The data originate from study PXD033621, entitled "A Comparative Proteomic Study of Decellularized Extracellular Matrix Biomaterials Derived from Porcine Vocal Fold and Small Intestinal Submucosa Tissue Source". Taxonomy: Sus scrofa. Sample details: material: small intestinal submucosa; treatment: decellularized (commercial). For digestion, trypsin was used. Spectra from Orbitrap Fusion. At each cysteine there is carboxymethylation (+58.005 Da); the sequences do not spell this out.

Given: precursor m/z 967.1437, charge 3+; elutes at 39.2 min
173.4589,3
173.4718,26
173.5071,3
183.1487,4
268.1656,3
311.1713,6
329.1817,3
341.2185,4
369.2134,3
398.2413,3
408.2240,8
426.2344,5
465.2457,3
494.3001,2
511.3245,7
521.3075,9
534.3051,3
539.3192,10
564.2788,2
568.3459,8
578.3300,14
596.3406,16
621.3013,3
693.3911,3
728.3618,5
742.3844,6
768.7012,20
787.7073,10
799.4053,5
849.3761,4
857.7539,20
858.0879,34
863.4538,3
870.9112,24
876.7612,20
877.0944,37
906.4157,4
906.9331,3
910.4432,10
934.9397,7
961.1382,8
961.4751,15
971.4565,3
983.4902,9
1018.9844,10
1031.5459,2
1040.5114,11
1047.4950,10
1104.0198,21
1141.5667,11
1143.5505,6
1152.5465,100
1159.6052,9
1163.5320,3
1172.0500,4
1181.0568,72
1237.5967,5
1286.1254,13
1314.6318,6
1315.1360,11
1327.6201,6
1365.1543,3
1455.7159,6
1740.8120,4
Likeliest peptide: GLTGPIGPP(+15.99)GPAGAP(+15.99)GDKGETGPSGP(+15.99)AGPTGAR (doubtful); or GLTGPIGPP(+15.99)GPAGAP(+15.99)GDKGETGPSGPAGP(+15.99)TGAR (doubtful)
Ions assigned under the best match: [(268.1656, "int(GPI)"), (311.1713, "b(4)-H2O"), (329.1817, "b(4)"), (369.2134, "int(LTGP)"), (398.2413, "a(5)"), (408.2240, "b(5)-H2O"), (426.2344, "b(5)"), (511.3245, "a(6)"), (521.3075, "b(6)-H2O"), (539.3192, "b(6)"), (568.3459, "a(7)"), (578.3300, "b(7)-H2O"), (596.3406, "b(7)"), (693.3911, "b(8)"), (728.3618, "y(16)++"), (742.3844, "y(8)"), (799.4053, "y(9)"), (863.4538, "b(10)"), (870.9112, "y(19)++"), (876.7612, "y(30)+++"), (877.0944, "y(30)+++ iso1"), (910.4432, "y(31)+++"), (934.9397, "y(21)++"), (961.1382, "precursor-H2O+++"), (961.4751, "precursor-NH3+++"), (983.4902, "y(11)"), (1018.9844, "y(23)++"), (1031.5459, "b(12)"), (1040.5114, "y(12)"), (1047.4950, "y(24)++"), (1104.0198, "y(25)++"), (1141.5667, "y(13)"), (1143.5505, "y(26)-H2O++"), (1152.5465, "y(26)++"), (1159.6052, "b(14)"), (1172.0500, "y(27)-H2O++"), (1181.0568, "y(27)++"), (1237.5967, "y(28)++"), (1286.1254, "y(29)++"), (1314.6318, "y(30)++"), (1315.1360, "y(30)++ iso1"), (1327.6201, "y(15)"), (1365.1543, "y(31)++"), (1455.7159, "y(16)"), (1740.8120, "y(19)")]